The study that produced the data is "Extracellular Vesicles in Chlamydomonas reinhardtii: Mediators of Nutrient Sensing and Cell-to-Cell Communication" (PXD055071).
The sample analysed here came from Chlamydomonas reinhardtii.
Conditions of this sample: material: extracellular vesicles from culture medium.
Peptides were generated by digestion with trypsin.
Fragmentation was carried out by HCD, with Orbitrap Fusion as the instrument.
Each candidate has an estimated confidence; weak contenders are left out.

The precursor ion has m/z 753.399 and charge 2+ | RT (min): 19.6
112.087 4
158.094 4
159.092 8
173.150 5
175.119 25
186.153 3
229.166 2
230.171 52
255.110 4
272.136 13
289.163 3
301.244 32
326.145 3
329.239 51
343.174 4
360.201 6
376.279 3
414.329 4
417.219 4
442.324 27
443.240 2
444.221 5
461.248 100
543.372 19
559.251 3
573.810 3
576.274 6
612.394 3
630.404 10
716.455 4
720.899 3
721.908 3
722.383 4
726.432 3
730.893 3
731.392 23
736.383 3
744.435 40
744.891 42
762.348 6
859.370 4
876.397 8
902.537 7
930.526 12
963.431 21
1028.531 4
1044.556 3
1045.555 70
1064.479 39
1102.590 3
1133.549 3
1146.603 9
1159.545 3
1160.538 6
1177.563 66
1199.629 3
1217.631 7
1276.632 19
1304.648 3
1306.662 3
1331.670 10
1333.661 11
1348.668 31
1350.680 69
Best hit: [+229.1629]-VLTSNWDTANR (prob. 0.99)
Theoretical neutral mass: 1504.7837 Da; Share of listed intensity explained: 72%; Bond coverage: 10 of 10; Measured neutral mass: 1504.783 Da; Stretches of unproven order: none
Peak identities:
mz,ion
461.248,y4
1045.555,b7
1177.563,y10
230.171,intact tag
329.239,b1
744.891,precursor-NH3^2
1064.479,y9
301.244,a1
442.324,b2
175.119,y1
963.431,y8
543.372,b3
272.136,y2-NH3
930.526,b6
630.404,b4
1146.603,b8
159.092,imm W
876.397,y7
1217.631,b9
902.537,a6
762.348,y6
576.274,y5
360.201,y3
1160.538,y10-NH3
444.221,y4-NH3
343.174,y3-NH3
112.087,imm R-NH3
158.094,y1-NH3
1028.531,b7-NH3
414.329,a2
859.370,y7-NH3
1159.545,y10-H2O
726.432,b5-H2O
289.163,y2
1199.629,b9-H2O
559.251,y5-NH3
612.394,b4-H2O
443.240,y4-H2O